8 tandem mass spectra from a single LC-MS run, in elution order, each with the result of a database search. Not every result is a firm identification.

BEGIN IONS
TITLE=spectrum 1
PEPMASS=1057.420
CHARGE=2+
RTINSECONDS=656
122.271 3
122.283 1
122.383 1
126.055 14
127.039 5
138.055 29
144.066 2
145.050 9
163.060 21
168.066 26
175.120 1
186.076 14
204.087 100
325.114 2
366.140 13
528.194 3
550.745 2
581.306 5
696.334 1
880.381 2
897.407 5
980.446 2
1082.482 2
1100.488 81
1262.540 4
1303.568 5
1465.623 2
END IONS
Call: SN[Glycan:HexNAc2Hex5]DSGVYR
Assignment confidence: fairly high, 90%
Peak identities:
y1	175.120
y5	581.306
y6	696.334
ox HexNAc fragment	138.055
ox HexNAc fragment	144.066
ox HexNAc-2H2O	168.066
ox HexNAc-H2O	186.076
ox HexNAc	204.087
ox HexHexNAc	366.140
ox Hex2HexNAc	528.194
Y1 2+	550.745
Y0	897.407
Y1	1100.488
Y2	1303.568
Y3	1465.623

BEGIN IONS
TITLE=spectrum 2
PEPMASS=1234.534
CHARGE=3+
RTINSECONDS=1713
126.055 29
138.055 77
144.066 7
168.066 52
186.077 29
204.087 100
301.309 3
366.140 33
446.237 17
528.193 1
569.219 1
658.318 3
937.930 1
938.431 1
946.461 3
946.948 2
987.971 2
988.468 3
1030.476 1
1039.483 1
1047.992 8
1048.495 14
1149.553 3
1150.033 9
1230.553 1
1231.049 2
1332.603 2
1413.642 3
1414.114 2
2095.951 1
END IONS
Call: unknown

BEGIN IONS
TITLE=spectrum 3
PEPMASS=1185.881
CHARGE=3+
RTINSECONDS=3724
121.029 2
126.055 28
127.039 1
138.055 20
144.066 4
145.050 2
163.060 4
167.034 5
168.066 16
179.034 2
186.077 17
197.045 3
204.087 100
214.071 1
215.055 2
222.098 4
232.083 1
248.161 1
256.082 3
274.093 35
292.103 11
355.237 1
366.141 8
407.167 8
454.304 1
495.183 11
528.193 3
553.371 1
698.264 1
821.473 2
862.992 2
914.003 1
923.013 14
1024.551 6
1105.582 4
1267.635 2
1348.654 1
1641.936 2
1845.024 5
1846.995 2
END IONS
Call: LLQVVYLHSNN[Glycan:HexNAc4Hex5NeuAc1]ITK
Assignment confidence: fairly high, 90%
Peak identities:
y2	248.161
b3	355.237
b4	454.304
b5	553.371
ox HexNAc fragment	138.055
ox HexNAc fragment	144.066
ox HexNAc-2H2O	168.066
ox HexNAc-H2O	186.077
ox HexNAc	204.087
ox NeuAc-H2O	274.093
ox NeuAc	292.103
ox HexHexNAc	366.141
ox Hex2HexNAc	528.193
Y0 2+	821.473
Y1 2+	923.013
Y2 2+	1024.551
Y3 2+	1105.582
Y5 2+	1267.635
Y0	1641.936
Y1	1845.024

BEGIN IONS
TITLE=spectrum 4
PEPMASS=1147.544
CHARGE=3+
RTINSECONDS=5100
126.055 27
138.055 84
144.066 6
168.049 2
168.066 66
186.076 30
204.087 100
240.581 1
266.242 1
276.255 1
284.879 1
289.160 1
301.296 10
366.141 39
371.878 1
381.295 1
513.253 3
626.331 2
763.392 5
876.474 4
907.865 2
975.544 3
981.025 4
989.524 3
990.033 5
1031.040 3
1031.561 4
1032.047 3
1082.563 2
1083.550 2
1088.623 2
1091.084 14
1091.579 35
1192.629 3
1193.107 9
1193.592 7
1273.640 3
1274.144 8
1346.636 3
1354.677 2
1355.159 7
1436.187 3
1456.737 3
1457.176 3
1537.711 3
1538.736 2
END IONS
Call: NSFN[Glycan:HexNAc4Hex4]ISNLLVLHLSHNR at M+2
Assignment confidence: fairly high, 90%
Peak identities:
y2	289.160
y4	513.253
y5	626.331
y6	763.392
y7	876.474
y8	975.544
y9	1088.623
ox HexNAc fragment	138.055
ox HexNAc fragment	144.066
ox HexNAc-2H2O	168.066
ox HexNAc-H2O	186.076
ox HexNAc	204.087
ox HexHexNAc	366.141
Y0 2+	989.524
Y3 2+	1273.640
Y0 2+ M+1	990.033
Y3 2+ M+1	1274.144

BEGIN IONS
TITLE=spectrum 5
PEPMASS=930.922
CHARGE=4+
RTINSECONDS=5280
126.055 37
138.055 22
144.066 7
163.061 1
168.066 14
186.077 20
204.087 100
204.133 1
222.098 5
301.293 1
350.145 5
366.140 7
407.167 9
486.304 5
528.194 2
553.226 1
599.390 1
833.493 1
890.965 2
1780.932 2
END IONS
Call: no confident match

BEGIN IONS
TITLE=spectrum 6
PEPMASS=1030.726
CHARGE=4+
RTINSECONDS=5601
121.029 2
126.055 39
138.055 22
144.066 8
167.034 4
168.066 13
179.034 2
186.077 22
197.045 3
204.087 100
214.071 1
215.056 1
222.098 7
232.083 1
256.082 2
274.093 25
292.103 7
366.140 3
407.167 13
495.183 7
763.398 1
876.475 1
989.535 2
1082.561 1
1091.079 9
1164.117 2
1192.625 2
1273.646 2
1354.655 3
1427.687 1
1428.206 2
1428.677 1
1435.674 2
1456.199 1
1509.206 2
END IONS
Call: unidentified

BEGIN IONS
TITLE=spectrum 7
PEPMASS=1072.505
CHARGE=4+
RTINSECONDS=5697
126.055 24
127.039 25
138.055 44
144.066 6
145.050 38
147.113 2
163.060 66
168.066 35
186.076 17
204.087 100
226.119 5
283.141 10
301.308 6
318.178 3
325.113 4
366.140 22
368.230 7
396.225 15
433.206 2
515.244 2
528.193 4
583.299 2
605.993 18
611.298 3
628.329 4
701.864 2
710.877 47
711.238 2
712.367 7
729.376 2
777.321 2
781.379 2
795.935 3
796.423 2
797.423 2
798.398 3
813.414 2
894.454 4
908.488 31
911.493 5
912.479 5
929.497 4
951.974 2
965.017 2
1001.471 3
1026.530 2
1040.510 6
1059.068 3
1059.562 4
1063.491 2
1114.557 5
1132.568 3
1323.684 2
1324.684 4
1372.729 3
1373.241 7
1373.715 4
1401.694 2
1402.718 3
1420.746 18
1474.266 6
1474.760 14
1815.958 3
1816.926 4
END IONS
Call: IADTNITSIPQGLPPSLTELHLDGNK, glycosylated (about 1541 Da of glycan, composition uncertain), taking the precursor as the M+2 isotope peak
Assignment confidence: fairly high, 90%
Peak identities:
y1	147.113
y3	318.178
y4	433.206
y7	796.423
y12	1323.684
y13	1420.746
y13 2+	710.877
y15 2+	795.935
y17	1815.958
y17 2+	908.488
y17 3+	605.993
y18 2+	965.017
y20 2+	1059.068
b5	515.244
b6	628.329
b7	729.376
b9	929.497
y13-H2O	1402.718
y13-H2O 2+	701.864
b6-NH3	611.298
b8-H2O	798.398
b9-H2O	911.493
b9-NH3	912.479
ox HexNAc fragment	138.055
ox HexNAc fragment	144.066
ox HexNAc-2H2O	168.066
ox HexNAc-H2O	186.076
ox HexNAc	204.087
ox HexHexNAc	366.140
ox Hex2HexNAc	528.193
Y0 2+	1372.729
Y1 2+	1474.266
int. PQ	226.119
int. PQG	283.141
int. IPQG	396.225
y7 M+1	797.423
y20 2+ M+1	1059.562
y12 M+1	1324.684
Y0 2+ M+1	1373.241
Y1 2+ M+1	1474.760

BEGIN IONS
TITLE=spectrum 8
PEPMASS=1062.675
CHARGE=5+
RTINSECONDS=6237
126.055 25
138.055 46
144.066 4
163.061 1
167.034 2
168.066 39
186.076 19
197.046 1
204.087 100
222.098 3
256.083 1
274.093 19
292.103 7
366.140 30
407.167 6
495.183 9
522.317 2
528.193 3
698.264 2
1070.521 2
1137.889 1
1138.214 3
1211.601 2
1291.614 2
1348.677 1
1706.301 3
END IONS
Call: no peptide assigned

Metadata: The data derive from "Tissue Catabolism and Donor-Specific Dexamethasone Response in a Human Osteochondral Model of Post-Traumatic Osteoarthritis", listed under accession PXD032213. This one is from Homo sapiens. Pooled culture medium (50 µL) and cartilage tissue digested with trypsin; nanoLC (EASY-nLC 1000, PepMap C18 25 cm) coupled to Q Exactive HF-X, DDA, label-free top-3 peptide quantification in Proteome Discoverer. Sample details: material: articular cartilage; clinical group: normal (Collins grade 0-1); treatment: no treatment; time: 21 days culture; medium: low-glucose phenol red-free DMEM. Enzyme: trypsin. Precursors were fragmented using HCD; instrument: Q Exactive HF-X.